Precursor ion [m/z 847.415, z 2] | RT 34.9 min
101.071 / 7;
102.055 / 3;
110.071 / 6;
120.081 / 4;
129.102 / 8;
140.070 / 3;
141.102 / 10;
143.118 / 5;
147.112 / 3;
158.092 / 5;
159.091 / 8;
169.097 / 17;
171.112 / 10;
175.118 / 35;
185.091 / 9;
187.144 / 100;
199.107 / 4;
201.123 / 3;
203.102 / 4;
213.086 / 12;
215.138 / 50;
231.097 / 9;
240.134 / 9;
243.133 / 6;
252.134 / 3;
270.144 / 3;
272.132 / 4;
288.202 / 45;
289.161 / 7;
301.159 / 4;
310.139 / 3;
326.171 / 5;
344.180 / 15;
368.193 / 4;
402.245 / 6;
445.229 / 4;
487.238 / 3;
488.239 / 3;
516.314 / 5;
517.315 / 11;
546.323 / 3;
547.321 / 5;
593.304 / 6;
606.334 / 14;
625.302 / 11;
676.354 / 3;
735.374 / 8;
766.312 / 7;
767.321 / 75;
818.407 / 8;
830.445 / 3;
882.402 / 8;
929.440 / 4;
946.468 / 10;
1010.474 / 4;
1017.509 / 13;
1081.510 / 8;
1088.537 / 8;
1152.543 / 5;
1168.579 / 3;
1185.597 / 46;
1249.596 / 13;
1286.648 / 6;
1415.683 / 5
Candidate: TLETPAAQM[Oxidation]EGFLNR [99%]
Modified residues: oxidation on M9; Chemical formula: C72H116N20O25S; Calculated monoisotopic mass: 1692.8141 Da; Backbone bonds with an ion: 11 of 14; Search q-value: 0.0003; Organism: Mus musculus; Measured neutral mass: 1692.815 Da; Residues the ladder does not order: T1-L2, Q8-M9, G11-F12
Labelled peaks: imm(Q) at 101.071 | imm(E) at 102.055 | imm(F) at 120.081 | PA-CO internal at 141.102 | y1-NH3 at 158.092 | PA internal at 169.097 | TP-CO internal at 171.112 | y1 at 175.118 | a2 at 187.144 | TP internal at 199.107 | ET-CO internal at 203.102 | ET-H2O internal at 213.086 | b2 at 215.138 | ET internal at 231.097 | PAA internal at 240.134 | LE internal at 243.133 | TPA-H2O internal at 252.134 | TPA internal at 270.144 | y2-NH3 at 272.132 | y2 at 289.161 | b3-H2O at 326.171 | b3 at 344.180 | PAAQ internal at 368.193 | y3 at 402.245 | b4 at 445.229 | y11-CH4SO++ at 593.304 | y5 at 606.334 | y11++ at 625.302 | y6 at 735.374 | y8-CH4SO at 946.468 | y8 at 1010.474 | y9-CH4SO at 1017.509 | y9 at 1081.510 | y10 at 1152.543 | y11-CH4SO at 1185.597 | y11 at 1249.596 | y12-CH4SO at 1286.648 | y13-CH4SO at 1415.683

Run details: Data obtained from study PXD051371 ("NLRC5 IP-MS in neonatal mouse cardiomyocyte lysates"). The sample derives from Mus musculus. Enzyme used for proteolysis: trypsin. Spectra were acquired by HCD fragmentation; the instrument was Q Exactive HF.